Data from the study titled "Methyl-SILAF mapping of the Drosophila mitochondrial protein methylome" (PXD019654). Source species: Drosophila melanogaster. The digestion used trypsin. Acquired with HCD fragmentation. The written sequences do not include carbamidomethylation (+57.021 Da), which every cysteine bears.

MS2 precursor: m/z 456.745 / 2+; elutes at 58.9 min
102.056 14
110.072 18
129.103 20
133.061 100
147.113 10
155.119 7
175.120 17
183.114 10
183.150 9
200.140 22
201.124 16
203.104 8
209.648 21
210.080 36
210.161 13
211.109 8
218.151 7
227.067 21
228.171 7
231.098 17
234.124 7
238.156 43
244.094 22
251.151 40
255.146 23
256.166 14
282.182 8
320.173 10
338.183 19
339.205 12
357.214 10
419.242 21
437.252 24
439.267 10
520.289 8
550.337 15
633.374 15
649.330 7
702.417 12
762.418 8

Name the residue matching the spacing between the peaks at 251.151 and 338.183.
Measured gap 87.032 versus residue mass 87.032: a match to serine (S).

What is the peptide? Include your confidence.
LHSVITEN
Match probability: 0.99
Runners-up: none

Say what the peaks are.
102.056	immonium E
110.072	immonium H
133.061	y(1)
203.104	int TE-CO
231.098	int TE
244.094	y(2)-H2O
251.151	b(2)
320.173	b(3)-H2O
338.183	b(3)
419.242	b(4)-H2O
437.252	b(4)
550.337	b(5)
633.374	b(6)-H2O
762.418	b(7)-H2O